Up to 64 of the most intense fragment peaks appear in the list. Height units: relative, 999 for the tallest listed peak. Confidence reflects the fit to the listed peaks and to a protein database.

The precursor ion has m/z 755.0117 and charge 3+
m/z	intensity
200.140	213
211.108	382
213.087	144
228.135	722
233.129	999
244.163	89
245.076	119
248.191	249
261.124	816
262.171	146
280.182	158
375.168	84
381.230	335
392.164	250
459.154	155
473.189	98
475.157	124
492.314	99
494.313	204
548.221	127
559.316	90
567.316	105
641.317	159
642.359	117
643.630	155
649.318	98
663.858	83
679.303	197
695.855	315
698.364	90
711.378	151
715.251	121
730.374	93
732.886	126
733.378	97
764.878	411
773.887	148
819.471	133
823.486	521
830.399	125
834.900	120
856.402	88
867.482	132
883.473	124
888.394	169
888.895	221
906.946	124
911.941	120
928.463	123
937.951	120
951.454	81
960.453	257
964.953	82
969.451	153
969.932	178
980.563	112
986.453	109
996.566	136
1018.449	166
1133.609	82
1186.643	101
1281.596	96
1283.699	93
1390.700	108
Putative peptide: INPYMSS[Phospho]PC[Carbamidomethyl]HIEM[Oxidation]ILTEK[Label:2H(4)], probability 0.95
PTMs: phosphorylation on S7, carbamidomethylation on C9, oxidation on M13 and a SILAC label on K18 | Elemental formula: C94H148[2H]4N23O33PS3 | Cleavages seen: 10 of 17 | Precursor neutral mass: 2262.013 Da
Marked peaks:
200.140	213	a2
211.108	382	b2-17
213.087	144	?
228.135	722	b2
233.129	999	?
244.163	89	?
245.076	119	?
248.191	249	?
261.124	816	?
262.171	146	y2-18
280.182	158	y2
375.168	84	internal-NPY
381.230	335	y3
392.164	250	internal-PYM
459.154	155	?
473.189	98	?
475.157	124	?
492.314	99	?
494.313	204	y4
548.221	127	?
559.316	90	?
567.316	105	y9^2+
641.317	159	?
642.359	117	?
643.630	155	?
649.318	98	?
663.858	83	y11-64^2+
679.303	197	y16^3+
695.855	315	y11^2+
698.364	90	?
711.378	151	?
715.251	121	?
730.374	93	y12-98^2+
732.886	126	?
733.378	97	?
764.878	411	?
773.887	148	y13-98^2+
819.471	133	?
823.486	521	?
830.399	125	?
834.900	120	?
856.402	88	?
867.482	132	?
883.473	124	y7
888.394	169	y14^2+
888.895	221	y14^2+ isotope
906.946	124	?
911.941	120	?
928.463	123	?
937.951	120	?
951.454	81	?
960.453	257	?
964.953	82	?
969.451	153	y16-98^2+
969.932	178	y15^2+
980.563	112	?
986.453	109	y16-64^2+
996.566	136	y8
1018.449	166	y16^2+
1133.609	82	y9
1186.643	101	?
1281.596	96	?
1283.699	93	?
1390.700	108	y11

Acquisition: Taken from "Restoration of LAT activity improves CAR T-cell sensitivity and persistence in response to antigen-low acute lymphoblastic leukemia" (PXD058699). Organism: Homo sapiens. Recorded for this sample: strain: Jurkat (CD22BBz CAR clone) co-incubated with NALM6; material: cells; time: 15 min co-incubation; extract: phosphopeptides (TiO2 and Fe-NTA enrichment); fraction: high pH fraction 11. The protease used was trypsin. Tandem mass spectra were obtained on Q Exactive HF-X by means of HCD fragmentation.